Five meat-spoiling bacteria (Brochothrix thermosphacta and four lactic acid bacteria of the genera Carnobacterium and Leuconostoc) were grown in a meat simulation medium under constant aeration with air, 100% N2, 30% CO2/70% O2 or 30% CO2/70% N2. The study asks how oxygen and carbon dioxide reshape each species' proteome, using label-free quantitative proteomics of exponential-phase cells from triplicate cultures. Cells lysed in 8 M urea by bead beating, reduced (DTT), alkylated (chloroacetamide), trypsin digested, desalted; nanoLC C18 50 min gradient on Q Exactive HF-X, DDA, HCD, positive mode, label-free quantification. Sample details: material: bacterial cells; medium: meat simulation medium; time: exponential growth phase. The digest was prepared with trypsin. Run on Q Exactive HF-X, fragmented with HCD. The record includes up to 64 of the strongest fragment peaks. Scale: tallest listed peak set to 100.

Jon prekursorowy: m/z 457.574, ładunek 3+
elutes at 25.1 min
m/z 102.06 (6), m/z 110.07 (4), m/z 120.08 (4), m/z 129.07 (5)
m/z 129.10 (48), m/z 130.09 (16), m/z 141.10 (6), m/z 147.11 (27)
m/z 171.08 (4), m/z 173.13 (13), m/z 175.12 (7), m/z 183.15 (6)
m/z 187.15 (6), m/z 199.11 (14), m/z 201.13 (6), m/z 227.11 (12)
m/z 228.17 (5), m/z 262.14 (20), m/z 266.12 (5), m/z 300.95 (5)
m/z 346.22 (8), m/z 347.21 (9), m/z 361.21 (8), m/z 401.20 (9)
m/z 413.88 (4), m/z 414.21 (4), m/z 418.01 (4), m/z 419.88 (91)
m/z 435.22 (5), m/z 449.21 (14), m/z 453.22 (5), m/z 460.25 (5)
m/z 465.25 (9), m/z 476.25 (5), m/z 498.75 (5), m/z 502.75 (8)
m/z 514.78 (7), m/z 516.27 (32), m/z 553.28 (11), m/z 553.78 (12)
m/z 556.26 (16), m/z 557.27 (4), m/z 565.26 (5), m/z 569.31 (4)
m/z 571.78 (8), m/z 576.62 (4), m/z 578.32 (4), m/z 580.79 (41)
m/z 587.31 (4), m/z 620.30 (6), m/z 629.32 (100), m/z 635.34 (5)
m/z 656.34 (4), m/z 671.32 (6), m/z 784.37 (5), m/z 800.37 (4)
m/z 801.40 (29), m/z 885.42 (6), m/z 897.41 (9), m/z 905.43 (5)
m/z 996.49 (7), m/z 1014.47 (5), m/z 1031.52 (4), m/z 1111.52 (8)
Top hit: IPESSRNPEVDK - 99%
PTMs: none
Formula: C57H95N17O22
Share of listed intensity explained: 56%
Observed mass: 1369.700 Da
Residues the ladder does not order: S4-N7, P8-E9
Assignments:
102.06  imm E
129.10  y1-H2O
130.09  y1-NH3
147.11  y1
183.15  a2
262.14  y2
361.21  y3
419.88  y11+++
516.27  y9++
557.27  int. PESSR
571.78  y10-H2O++
580.79  y10++
587.31  y5
620.30  y11-H2O++
629.32  y11++
671.32  int. PESSRN
1031.52  y9